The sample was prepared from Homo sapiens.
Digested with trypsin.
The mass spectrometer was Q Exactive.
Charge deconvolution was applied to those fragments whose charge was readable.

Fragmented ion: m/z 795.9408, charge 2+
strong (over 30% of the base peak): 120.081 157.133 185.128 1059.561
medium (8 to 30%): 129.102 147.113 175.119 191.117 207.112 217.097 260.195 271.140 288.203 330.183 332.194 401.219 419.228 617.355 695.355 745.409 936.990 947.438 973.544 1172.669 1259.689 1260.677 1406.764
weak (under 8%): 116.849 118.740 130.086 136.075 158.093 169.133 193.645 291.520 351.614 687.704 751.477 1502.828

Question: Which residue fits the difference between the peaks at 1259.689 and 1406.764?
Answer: The difference is 147.075, which corresponds to phenylalanine (F), residue mass 147.068.

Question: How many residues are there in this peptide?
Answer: 14 residues.

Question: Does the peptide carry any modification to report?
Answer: No reportable modification.

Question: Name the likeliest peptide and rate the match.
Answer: AIFSLSNLQELDLK, 99%

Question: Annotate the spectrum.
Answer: 120.081 is imm F | 129.102 is y1-18 | 130.086 is y1-17 | 147.113 is y1 | 157.133 is a2 | 185.128 is b2 | 260.195 is y2 | 332.194 is b3 | 401.219 is b4-18 | 419.228 is b4 | 617.355 is y5 | 695.355 is y12-17^2 | 745.409 is y6 | 1059.561 is y9 | 1172.669 is y10 | 1259.689 is y11 | 1406.764 is y12 | 1502.828 is y13-17

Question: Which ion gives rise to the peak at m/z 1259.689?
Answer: m/z 1259.689 is labelled y11, which refers to the last 11 residues (SLSNLQELDLK), charge 1+.

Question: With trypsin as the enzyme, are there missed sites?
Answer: The peptide contains none.

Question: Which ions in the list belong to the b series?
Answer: b2, b3 and b4.

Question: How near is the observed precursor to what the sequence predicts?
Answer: Error in ppm: +0.4 (calculated m/z 795.9405).